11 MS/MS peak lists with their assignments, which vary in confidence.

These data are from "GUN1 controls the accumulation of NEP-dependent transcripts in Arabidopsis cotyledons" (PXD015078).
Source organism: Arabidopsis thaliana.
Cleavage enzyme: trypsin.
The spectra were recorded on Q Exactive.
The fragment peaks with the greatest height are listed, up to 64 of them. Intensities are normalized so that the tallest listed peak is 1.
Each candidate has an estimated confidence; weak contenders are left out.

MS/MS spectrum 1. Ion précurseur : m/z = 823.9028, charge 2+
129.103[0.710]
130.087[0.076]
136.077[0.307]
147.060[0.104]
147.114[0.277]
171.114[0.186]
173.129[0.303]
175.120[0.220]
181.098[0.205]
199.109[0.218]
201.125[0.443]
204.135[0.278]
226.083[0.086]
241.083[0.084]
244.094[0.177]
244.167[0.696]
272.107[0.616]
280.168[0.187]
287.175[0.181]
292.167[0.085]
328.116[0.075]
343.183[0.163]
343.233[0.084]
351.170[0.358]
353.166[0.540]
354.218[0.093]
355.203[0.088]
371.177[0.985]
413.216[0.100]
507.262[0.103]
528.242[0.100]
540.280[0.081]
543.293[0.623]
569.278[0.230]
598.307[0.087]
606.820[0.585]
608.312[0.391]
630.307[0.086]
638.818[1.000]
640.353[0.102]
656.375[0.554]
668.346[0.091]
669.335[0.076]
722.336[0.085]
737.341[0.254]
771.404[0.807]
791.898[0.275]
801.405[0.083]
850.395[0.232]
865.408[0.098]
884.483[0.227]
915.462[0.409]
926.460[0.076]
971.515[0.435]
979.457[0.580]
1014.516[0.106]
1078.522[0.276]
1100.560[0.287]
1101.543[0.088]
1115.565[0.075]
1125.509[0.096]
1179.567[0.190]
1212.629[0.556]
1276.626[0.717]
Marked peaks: 638.818 -> y(12)^2, 371.177 -> b(3), 1276.626 -> y(12), 129.103 -> y(1)-H2O, 272.107 -> b(2), 606.820 -> y(12)-CH4SO^2, 979.457 -> y(9), 1212.629 -> y(12)-CH4SO, 353.166 -> b(3)-H2O, 201.125 -> TV internal, 915.462 -> y(9)-CH4SO, 608.312 -> y(6), 351.170 -> y(3), 173.129 -> TV-CO internal, 204.135 -> y(2), 147.114 -> y(1), 1078.522 -> y(10), 791.898 -> prec-CH4SO^2, 569.278 -> b(5), 199.109 -> PT internal, 181.098 -> PT-H2O internal, 1179.567 -> y(11), 171.114 -> PT-CO internal, 287.175 -> y(3)-CH4SO, 343.183 -> a(3), 507.262 -> y(5), 640.353 -> a(6), 865.408 -> y(8), 668.346 -> b(6), 630.307 -> y(12)-NH3^2, 722.336 -> b(13)^2, 540.280 -> PTVNQ internal, 130.087 -> y(1)-NH3
Peptide: C(+39.99)KVPTVNQETGVM(+15.99)GK - moderate, 75% / none of these - very weak, 25%

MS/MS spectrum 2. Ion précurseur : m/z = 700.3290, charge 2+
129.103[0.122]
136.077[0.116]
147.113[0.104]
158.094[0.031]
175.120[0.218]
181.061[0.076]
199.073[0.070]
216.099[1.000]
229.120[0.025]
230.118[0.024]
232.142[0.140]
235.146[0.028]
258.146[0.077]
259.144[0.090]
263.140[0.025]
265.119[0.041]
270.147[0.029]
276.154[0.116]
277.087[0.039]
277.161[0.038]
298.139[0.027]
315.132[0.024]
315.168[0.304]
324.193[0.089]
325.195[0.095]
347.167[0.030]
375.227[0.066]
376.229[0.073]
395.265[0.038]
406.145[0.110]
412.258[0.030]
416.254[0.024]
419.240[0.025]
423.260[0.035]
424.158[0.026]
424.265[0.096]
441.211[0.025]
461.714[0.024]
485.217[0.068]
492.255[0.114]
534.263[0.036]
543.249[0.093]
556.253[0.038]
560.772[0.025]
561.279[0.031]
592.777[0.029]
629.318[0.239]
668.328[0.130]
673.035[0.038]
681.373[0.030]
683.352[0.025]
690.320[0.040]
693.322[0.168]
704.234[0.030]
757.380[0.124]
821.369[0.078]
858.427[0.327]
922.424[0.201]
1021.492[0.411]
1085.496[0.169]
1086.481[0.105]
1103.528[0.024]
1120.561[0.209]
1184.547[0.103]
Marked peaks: 216.099 -> b(2), 1021.492 -> y(8)-CH4SO, 858.427 -> y(7)-CH4SO, 315.168 -> b(3), 629.318 -> y(5)-CH4SO, 175.120 -> y(1), 1120.561 -> y(9)-CH4SO, 922.424 -> y(7), 1085.496 -> y(8), 693.322 -> y(5), 668.328 -> prec-CH4SO^2, 757.380 -> y(6)-CH4SO, 136.077 -> immonium Y, 492.255 -> y(4)-CH4SO, 1184.547 -> y(9), 543.249 -> y(8)^2, 821.369 -> y(6), 199.073 -> b(2)-NH3, 485.217 -> y(3), 265.119 -> YT internal, 690.320 -> b(6)-NH3, 556.253 -> y(4), 158.094 -> y(1)-NH3, 347.167 -> y(5)^2, 592.777 -> y(9)^2, 235.146 -> VY-CO internal, 298.139 -> b(3)-NH3, 263.140 -> VY internal, 461.714 -> y(7)^2
Peptide: SQVYTQHAYM(+15.99)R - very strong, 99%
Mods: oxidation on M10
Backbone bonds with an ion: 8 of 10
Residues the ladder does not order: S1-Q2, Y9-M10

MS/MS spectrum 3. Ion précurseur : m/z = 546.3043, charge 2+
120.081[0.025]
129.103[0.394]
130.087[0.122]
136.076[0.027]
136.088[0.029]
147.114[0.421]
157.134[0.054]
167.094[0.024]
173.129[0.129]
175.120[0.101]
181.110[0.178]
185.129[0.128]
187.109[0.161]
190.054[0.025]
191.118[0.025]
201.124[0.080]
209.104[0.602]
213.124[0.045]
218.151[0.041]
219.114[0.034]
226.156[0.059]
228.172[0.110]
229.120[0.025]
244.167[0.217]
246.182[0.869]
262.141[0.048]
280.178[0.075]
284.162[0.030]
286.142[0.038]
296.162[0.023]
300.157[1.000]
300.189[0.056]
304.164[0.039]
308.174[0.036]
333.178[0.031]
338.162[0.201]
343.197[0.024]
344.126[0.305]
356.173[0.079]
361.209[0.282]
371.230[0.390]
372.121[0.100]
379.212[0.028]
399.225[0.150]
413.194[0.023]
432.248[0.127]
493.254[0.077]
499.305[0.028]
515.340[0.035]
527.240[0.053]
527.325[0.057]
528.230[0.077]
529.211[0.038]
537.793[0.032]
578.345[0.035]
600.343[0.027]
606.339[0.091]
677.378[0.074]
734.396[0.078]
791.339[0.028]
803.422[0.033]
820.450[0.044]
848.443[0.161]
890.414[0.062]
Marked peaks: 147.114 -> y(1), 129.103 -> y(1)-H2O, 244.167 -> y(2), 848.443 -> b(8), 130.087 -> y(1)-NH3, 606.339 -> b(5), 734.396 -> b(7), 493.254 -> b(4), 280.178 -> a(2), 677.378 -> b(6), 226.156 -> y(2)-H2O, 820.450 -> a(8), 308.174 -> b(2), 578.345 -> a(5), 537.793 -> prec-NH3^2, 379.212 -> b(3), 167.094 -> a(1)
Peptide: (+57.02)-HIANLAGNPK - weak, 40% / H(+57.02)IANLAGNPK - very weak, 30% / none of these - very weak, 30%
These differ only in where the modification sits.

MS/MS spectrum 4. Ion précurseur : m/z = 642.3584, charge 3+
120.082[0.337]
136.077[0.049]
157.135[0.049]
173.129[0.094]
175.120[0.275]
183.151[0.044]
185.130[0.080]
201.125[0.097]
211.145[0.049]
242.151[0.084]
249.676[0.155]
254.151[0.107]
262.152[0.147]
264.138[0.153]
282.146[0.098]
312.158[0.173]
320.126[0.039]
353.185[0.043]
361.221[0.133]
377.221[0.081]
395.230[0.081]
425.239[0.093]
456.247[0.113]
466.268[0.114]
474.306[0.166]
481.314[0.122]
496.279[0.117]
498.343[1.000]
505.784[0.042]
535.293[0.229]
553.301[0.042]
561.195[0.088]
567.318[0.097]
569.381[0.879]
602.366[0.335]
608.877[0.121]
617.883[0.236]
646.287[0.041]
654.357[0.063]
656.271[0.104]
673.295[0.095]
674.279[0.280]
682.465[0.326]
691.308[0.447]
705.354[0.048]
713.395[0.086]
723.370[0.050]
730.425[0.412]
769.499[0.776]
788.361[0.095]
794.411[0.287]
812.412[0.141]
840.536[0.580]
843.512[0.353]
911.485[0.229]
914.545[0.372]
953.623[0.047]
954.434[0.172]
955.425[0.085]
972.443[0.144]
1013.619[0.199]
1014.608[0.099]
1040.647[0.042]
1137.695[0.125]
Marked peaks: 498.343 -> y(4), 569.381 -> y(5), 769.499 -> y(7), 840.536 -> y(8), 691.308 -> b(7), 120.082 -> immonium F, 682.465 -> y(6), 674.279 -> b(7)-NH3, 175.120 -> y(1), 617.883 -> y(12)^2, 954.434 -> b(10)-H2O, 249.676 -> y(4)^2, 264.138 -> PPS-H2O internal, 972.443 -> b(10), 481.314 -> y(4)-NH3, 608.877 -> y(12)-H2O^2, 466.268 -> PPSIA internal, 456.247 -> PSIAS internal, 282.146 -> PPS internal, 201.125 -> SI internal, 788.361 -> b(8), 673.295 -> b(7)-H2O, 173.129 -> SI-CO internal, 561.195 -> b(6)-NH3, 955.425 -> b(10)-NH3, 395.230 -> LPPS internal, 185.130 -> IA internal, 157.135 -> IA-CO internal, 211.145 -> LP internal, 953.623 -> y(9), 183.151 -> LP-CO internal, 1040.647 -> y(10), 553.301 -> PPSIAS internal, 320.126 -> b(3)
Peptide: N(+0.98)GFSGNLPPSIASLAPILR - strong, 95%
Mods: deamidation on N1
Backbone bonds with an ion: 11 of 18
Residues the ladder does not order: N1-F3, S4-L7, P16-L18

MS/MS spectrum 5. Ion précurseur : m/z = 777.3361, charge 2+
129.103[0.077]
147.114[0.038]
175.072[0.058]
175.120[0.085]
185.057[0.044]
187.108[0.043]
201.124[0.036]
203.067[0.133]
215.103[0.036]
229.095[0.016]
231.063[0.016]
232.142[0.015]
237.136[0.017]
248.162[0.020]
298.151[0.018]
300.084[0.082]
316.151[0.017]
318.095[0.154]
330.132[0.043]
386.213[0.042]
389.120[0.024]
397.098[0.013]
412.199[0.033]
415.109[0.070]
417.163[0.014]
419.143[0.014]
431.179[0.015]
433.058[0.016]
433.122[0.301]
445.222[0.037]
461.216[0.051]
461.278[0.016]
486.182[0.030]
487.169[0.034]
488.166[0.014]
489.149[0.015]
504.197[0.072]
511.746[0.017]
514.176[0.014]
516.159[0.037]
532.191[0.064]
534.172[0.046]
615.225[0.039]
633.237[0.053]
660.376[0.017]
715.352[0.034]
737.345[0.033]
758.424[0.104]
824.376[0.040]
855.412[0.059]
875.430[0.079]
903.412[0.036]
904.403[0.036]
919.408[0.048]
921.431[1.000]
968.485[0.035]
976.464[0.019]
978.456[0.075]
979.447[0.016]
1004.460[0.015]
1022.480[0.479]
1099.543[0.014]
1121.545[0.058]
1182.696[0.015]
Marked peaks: 921.431 -> y(9), 1022.480 -> y(10), 433.122 -> b(4), 318.095 -> b(3), 203.067 -> b(2), 175.120 -> y(1), 300.084 -> b(3)-H2O, 504.197 -> a(5), 415.109 -> b(4)-H2O, 532.191 -> b(5), 175.072 -> a(2), 1121.545 -> y(11), 633.237 -> b(6), 461.216 -> y(9)^2, 185.057 -> b(2)-H2O, 187.108 -> SV internal, 330.132 -> DDV internal, 824.376 -> y(8), 615.225 -> b(6)-H2O, 904.403 -> y(9)-NH3, 215.103 -> DV internal, 201.124 -> VT internal, 903.412 -> y(9)-H2O, 737.345 -> y(7), 316.151 -> DVT internal, 511.746 -> y(10)^2, 231.063 -> DD internal, 1004.460 -> y(10)-H2O, 431.179 -> DDVT internal, 417.163 -> SDDV internal, 514.176 -> b(5)-H2O
Peptide: DSDDVTPSS(+27.99)SSSSVR - very weak, 15% / DSDDVTPSSS(+27.99)SSSVR - very weak, 15% / DSDDVTPSSSS(+27.99)SSVR - very weak, 15% / DSDDVTPSSSSS(+27.99)SVR - very weak, 15% / none of these - weak, 40%
These differ only in where the modification sits.

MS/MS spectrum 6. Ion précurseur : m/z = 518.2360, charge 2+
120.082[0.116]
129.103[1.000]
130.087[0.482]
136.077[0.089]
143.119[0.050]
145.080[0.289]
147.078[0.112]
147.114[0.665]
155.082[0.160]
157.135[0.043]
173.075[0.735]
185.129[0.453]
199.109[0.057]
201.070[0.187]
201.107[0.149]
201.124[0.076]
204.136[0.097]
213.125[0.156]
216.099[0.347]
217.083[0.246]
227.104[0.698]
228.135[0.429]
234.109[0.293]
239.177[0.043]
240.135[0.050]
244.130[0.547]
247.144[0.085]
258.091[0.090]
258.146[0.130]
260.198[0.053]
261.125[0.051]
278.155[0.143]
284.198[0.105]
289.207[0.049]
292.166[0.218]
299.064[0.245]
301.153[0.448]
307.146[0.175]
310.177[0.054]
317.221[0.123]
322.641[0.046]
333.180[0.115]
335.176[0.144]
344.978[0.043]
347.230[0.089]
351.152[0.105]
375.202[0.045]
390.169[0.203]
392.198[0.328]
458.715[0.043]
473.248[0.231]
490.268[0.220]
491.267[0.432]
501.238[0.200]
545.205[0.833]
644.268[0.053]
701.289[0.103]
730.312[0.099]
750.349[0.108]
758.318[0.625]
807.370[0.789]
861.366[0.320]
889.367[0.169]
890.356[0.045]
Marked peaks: no ion series assigned
Peptide: unknown

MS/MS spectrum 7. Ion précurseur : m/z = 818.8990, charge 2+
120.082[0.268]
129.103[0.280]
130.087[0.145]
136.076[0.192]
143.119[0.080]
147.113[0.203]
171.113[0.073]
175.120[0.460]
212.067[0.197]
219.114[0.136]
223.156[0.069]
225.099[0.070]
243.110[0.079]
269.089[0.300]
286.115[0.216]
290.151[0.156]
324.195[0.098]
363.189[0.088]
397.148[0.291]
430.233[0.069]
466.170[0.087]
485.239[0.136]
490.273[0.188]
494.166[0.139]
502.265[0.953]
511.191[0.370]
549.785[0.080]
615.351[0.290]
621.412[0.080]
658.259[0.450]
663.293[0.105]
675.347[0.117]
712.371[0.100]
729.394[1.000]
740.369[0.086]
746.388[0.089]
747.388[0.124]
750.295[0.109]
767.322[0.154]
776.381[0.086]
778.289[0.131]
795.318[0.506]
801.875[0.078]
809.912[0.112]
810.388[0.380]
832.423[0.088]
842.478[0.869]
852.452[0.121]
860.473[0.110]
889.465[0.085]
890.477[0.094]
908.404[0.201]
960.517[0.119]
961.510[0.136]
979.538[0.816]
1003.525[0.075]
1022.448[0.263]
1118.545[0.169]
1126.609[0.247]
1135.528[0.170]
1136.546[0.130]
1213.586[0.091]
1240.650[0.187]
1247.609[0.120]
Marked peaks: 729.394 -> y(6), 502.265 -> y(4), 842.478 -> y(7), 979.538 -> y(8), 795.318 -> b(7), 175.120 -> y(1), 658.259 -> b(6), 810.388 -> prec-NH3^2, 511.191 -> b(5), 269.089 -> b(3)-NH3, 397.148 -> b(4), 615.351 -> y(5), 120.082 -> immonium F, 1022.448 -> b(9), 1126.609 -> y(9), 286.115 -> b(3), 908.404 -> b(8), 212.067 -> b(2)-NH3, 490.273 -> y(8)^2, 1240.650 -> y(10), 1135.528 -> b(10), 767.322 -> a(7), 494.166 -> b(5)-NH3, 485.239 -> y(4)-NH3, 778.289 -> b(7)-NH3, 712.371 -> y(6)-NH3
Peptide: NNGQ(-17.03)NFHINLPTER - very weak, 35% / N(-17.03)NGQNFHINLPTER - very weak, 20% / NN(-17.03)GQNFHINLPTER - very weak, 20% / none of these - very weak, 25%
These differ only in where the modification sits.

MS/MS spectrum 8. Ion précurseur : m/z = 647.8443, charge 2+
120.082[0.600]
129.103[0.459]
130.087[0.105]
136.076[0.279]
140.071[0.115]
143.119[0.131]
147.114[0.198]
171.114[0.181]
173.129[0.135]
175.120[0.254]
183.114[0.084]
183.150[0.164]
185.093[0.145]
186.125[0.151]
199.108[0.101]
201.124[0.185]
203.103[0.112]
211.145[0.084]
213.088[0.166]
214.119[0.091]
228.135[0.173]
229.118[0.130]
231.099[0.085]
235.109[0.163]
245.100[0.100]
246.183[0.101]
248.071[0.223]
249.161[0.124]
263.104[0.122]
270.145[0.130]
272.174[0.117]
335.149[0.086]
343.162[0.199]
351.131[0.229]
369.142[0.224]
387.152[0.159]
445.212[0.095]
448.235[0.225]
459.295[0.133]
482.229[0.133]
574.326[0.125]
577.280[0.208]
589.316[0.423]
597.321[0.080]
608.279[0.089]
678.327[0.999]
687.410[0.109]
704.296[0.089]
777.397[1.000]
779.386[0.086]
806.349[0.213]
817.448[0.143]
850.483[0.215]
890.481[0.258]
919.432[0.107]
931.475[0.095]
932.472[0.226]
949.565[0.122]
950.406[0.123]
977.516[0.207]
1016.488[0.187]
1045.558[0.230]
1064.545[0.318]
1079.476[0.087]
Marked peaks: 129.103 -> y(1)-H2O, 136.076 -> immonium Y, 850.483 -> y(7), 147.114 -> y(1), 171.114 -> a(2), 459.295 -> y(4), 574.326 -> y(5), 687.410 -> y(6), 130.087 -> y(1)-NH3, 199.108 -> b(2), 246.183 -> y(2), 445.212 -> b(4), 608.279 -> b(5), 597.321 -> y(10)^2
Peptide: TPM(+15.99)VYLN(+0.98)NVVK - strong, 85% / none of these - very weak, 15%
Mods: oxidation on M3 and deamidation on N7
Backbone bonds with an ion: 8 of 10
Protein's organism: Arabidopsis thaliana
Residues the ladder does not order: M3-V4, N8-V9

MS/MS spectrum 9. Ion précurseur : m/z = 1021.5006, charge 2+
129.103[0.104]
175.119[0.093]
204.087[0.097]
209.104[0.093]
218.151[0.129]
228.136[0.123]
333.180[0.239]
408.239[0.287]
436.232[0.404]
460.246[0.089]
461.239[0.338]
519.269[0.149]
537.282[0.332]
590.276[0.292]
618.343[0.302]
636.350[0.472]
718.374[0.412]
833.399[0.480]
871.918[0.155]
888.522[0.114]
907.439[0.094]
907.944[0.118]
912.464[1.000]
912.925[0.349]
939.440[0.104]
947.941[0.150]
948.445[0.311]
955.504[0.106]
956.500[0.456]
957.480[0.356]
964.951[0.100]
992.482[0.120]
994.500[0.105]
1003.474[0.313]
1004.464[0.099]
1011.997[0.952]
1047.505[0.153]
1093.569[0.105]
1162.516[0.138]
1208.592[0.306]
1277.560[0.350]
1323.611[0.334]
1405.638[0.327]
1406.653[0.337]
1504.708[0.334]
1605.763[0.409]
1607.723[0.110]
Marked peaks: 1011.997 -> prec-H2O^2, 833.399 -> y(7), 636.350 -> b(6), 718.374 -> y(6), 1605.763 -> y(14), 436.232 -> b(4), 1277.560 -> y(11), 461.239 -> y(4), 1406.653 -> y(12) M+1, 1504.708 -> y(13), 1323.611 -> b(12), 537.282 -> b(5), 1405.638 -> y(12), 948.445 -> y(8), 1208.592 -> b(11), 618.343 -> b(6)-H2O, 590.276 -> y(5), 408.239 -> a(4), 333.180 -> y(3), 871.918 -> y(15)^2, 1047.505 -> y(9), 947.941 -> b(17)^2, 519.269 -> b(5)-H2O, 1162.516 -> y(10), 218.151 -> y(2), 228.136 -> b(2), 907.944 -> y(16)^2 M+1, 1093.569 -> b(10), 994.500 -> b(9), 939.440 -> b(17)-NH3^2, 129.103 -> y(1)-H2O, 907.439 -> y(16)^2, 209.104 -> AH internal
Peptide: INAHTVKDDVDDKEQDAK selected as M+1 - very strong, 99%
Mods: none
Backbone bonds with an ion: 16 of 17
Residues the ladder does not order: I1-N2

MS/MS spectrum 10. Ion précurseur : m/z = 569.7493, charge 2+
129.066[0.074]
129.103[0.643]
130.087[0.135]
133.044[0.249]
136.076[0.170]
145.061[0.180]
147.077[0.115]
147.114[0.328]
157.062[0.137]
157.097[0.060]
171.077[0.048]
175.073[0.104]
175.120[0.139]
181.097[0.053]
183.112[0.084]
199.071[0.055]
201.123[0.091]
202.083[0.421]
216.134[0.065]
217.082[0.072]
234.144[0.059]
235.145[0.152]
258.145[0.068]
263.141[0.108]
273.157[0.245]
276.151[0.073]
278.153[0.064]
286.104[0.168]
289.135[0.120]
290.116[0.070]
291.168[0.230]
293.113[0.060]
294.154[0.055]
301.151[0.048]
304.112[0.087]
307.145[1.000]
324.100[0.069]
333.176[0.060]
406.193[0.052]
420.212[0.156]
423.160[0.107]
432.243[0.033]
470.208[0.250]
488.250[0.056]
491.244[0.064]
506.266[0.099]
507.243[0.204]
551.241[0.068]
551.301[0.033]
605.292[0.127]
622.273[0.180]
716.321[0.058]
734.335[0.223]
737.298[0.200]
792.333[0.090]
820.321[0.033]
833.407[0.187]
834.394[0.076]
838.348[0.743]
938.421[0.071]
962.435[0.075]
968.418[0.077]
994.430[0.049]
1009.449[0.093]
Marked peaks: 838.348 -> y(8), 129.103 -> y(1)-H2O, 202.083 -> b(3), 147.114 -> y(1), 273.157 -> a(4), 507.243 -> y(5), 737.298 -> y(7), 622.273 -> y(6), 145.061 -> b(2), 420.212 -> y(4), 130.087 -> y(1)-NH3, 276.151 -> y(2), 258.145 -> y(2)-H2O, 994.430 -> y(10), 301.151 -> b(4), 820.321 -> y(8)-H2O
Peptide: SGGVTDDSGST(+27.99)K - weak, 60% / SGGVTDDSGS(+27.99)TK - very weak, 25% / none of these - very weak, 15%
These differ only in where the modification sits.

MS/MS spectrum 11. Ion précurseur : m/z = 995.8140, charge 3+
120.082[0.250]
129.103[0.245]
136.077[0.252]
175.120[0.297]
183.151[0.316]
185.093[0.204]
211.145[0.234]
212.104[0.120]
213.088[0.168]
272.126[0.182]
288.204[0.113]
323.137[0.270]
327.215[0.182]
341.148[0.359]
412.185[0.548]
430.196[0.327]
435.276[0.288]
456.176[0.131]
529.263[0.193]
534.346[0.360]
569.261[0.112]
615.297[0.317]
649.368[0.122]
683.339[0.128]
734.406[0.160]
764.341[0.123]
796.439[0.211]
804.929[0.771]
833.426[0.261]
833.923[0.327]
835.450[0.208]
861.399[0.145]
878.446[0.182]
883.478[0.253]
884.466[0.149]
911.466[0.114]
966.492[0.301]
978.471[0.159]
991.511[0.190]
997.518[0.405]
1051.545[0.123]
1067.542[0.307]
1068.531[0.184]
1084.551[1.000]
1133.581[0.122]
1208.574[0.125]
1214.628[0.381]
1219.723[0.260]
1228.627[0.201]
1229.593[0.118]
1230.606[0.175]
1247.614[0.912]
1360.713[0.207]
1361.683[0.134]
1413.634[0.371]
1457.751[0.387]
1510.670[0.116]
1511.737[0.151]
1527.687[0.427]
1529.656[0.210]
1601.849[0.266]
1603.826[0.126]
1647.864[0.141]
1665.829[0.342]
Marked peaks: 1084.551 -> y(9), 1247.614 -> y(10), 1527.687 -> b(13), 997.518 -> y(8), 1457.751 -> y(12), 1413.634 -> b(12), 534.346 -> y(4), 615.297 -> y(10)-H2O^2, 183.151 -> PL-CO internal, 1067.542 -> b(9), 966.492 -> b(8), 175.120 -> y(1), 435.276 -> y(3), 883.478 -> y(7), 136.077 -> immonium Y, 120.082 -> immonium F, 211.145 -> PL internal, 796.439 -> y(6), 835.450 -> b(7), 1360.713 -> y(11), 327.215 -> b(3), 1230.606 -> y(10)-NH3, 734.406 -> b(6), 764.341 -> b(13)^2, 649.368 -> y(5), 212.104 -> NP internal, 1229.593 -> y(10)-H2O, 1510.670 -> b(13)-NH3, 288.204 -> y(2)
Peptide: AVRPFYTMTC(+57.02)ADNPLYSNSFDVFIR selected as M+1 - very strong, 99%
Mods: carbamidomethylation on C10
Backbone bonds with an ion: 18 of 24
Residues the ladder does not order: A1-R3, P4-Y6, C10-D12